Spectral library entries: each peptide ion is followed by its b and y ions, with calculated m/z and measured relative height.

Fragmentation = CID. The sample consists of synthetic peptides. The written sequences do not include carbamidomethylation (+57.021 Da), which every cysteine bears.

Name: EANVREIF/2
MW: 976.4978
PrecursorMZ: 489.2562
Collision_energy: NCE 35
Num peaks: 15
166.0863 999 y1
201.0870 36 b2
279.1703 125 y2
315.1299 36 b3
389.2163 125 y6++
406.7167 606 b7++
408.2129 71 y3
414.1983 54 b4
424.7349 36 y7++
564.3140 518 y4
570.2994 71 b5
663.3824 89 y5
699.3420 196 b6
777.4254 232 y6
812.4261 785 b7

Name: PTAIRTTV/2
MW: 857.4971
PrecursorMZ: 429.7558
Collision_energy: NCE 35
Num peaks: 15
199.1077 230 b2
219.1339 30 y2
270.1448 70 b3
320.6925 20 b6++
330.7056 10 y6++
371.2163 200 b7++
381.2294 30 y7++
383.2289 40 b4
476.2827 140 y4
539.3300 40 b5
589.3668 230 y5
640.3777 30 b6
660.4039 999 y6
741.4254 50 b7
761.4516 380 y7

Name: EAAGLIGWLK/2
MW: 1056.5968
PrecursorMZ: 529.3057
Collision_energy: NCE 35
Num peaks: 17
201.0870 20 b2
260.1969 210 y2
365.2365 10 y6++
393.7473 30 y7++
429.2658 130 y8++
442.2296 90 b5
446.2762 120 y3
503.2976 999 y4
555.3137 70 b6
612.3351 30 b7
616.3817 689 y5
729.4658 90 y6
786.4872 110 y7
798.4145 60 b8
857.5244 90 y8
911.4985 60 b9
928.5615 20 y9

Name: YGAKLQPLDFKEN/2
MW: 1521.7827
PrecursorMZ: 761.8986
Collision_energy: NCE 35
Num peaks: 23
262.1034 20 y2
292.1292 40 b3
383.1925 20 y6++
390.1983 90 y3
420.2242 110 b4
495.7482 30 y8++
533.3082 290 b5
537.2667 410 y4
567.3031 20 b10++
616.3377 200 y10++
631.3506 240 b11++
651.8563 140 y11++
652.2937 170 y5
661.3668 829 b6
680.3670 60 y12++
695.8719 899 b12++
862.4305 999 y7
871.5036 200 b8
986.5306 689 b9
990.4891 90 y8
1103.5731 180 y9
1133.5990 240 b10
1261.6940 140 b11

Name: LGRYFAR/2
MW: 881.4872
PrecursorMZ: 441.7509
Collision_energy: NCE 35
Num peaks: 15
171.1128 80 b2
175.1190 729 y1
246.1561 110 y2
278.6476 20 y4++
319.1765 40 b5++
327.2139 430 b3
354.6950 70 b6++
356.6981 190 y5++
385.2088 160 y6++
393.2245 320 y3
490.2773 100 b4
556.2878 949 y4
637.3456 230 b5
708.3828 999 b6
769.4104 20 y6